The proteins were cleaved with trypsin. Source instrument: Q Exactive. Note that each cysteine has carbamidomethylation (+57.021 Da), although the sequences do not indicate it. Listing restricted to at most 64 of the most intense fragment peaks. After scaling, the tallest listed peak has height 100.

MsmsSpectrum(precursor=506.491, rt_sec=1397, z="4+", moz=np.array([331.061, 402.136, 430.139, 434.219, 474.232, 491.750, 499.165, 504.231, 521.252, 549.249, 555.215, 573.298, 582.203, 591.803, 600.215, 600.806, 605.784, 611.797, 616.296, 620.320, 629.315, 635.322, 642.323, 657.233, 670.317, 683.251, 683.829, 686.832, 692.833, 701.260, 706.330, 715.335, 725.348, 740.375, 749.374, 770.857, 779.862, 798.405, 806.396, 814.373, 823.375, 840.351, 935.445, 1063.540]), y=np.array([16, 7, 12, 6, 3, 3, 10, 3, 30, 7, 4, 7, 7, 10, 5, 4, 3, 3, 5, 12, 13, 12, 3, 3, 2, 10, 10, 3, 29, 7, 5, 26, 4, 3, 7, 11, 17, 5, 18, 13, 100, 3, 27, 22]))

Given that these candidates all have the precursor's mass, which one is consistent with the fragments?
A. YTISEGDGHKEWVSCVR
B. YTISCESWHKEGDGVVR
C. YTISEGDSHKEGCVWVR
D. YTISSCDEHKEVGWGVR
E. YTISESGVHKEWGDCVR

Answer A: YTISEGDGHKEWVSCVR.

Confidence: confident
Marked peaks: 434.219 (y3) | 504.231 (y4-17) | 521.252 (y4) | 549.249 (y14^3) | 591.803 (y9-18^2) | 600.806 (y9^2) | 620.320 (y5) | 629.315 (y10^2) | 686.832 (y11^2) | 706.330 (y12-18^2) | 715.335 (y12^2) | 770.857 (y13-18^2) | 779.862 (y13^2) | 806.396 (y6) | 814.373 (y14-18^2) | 823.375 (y14^2) | 935.445 (y7) | 1063.540 (y8)